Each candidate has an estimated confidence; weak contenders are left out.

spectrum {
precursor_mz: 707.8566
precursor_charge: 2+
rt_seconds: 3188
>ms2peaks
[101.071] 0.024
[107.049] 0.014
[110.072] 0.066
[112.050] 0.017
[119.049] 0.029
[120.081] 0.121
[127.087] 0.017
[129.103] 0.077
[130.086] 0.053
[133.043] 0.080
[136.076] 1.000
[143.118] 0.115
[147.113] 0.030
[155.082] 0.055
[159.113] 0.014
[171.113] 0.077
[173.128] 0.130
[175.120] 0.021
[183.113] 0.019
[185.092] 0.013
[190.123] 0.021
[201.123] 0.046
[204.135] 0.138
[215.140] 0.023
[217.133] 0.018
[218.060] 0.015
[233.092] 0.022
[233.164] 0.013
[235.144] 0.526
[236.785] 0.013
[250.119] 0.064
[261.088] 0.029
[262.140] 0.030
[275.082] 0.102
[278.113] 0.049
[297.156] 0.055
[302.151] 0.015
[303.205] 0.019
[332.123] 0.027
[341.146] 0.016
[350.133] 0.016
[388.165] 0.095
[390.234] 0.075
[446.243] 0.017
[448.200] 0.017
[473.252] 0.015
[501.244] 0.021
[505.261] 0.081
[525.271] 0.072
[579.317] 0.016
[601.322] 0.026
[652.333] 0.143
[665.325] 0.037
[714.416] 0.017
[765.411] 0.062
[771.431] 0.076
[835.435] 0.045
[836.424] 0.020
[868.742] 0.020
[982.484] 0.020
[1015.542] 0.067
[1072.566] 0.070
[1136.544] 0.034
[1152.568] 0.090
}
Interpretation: YVGGC[Carbamidomethyl]LIFDSVGK [very high]
Formula: C64H99N15O19S
Mass error: +1.7 ppm
Intensity explained: 63%
Bonds covered: 8 of 12
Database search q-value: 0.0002
Residues whose order the peaks leave open: Y1-V2, G3-L6
Peak identities: 120.081: immonium F; 129.103: y1-H2O; 130.086: y1-NH3; 133.043: immonium C(cam); 136.076: immonium Y; 147.113: y1; 204.135: y2; 218.060: int GC[Carbamidomethyl]; 235.144: a2; 275.082: int GGC[Carbamidomethyl]; 302.151: b3-H2O; 303.205: y3; 332.123: int FDS-H2O; 350.133: int FDS; 388.165: int GGC[Carbamidomethyl]L; 390.234: y4; 505.261: y5; 652.333: y6; 765.411: y7; 1152.568: y11

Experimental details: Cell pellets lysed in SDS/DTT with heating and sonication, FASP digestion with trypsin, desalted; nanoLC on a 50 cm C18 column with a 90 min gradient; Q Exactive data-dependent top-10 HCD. Conditions of this sample: organism: Treponema pedis; material: cell pellet. Cleaved with trypsin. These spectra were measured on Q Exactive.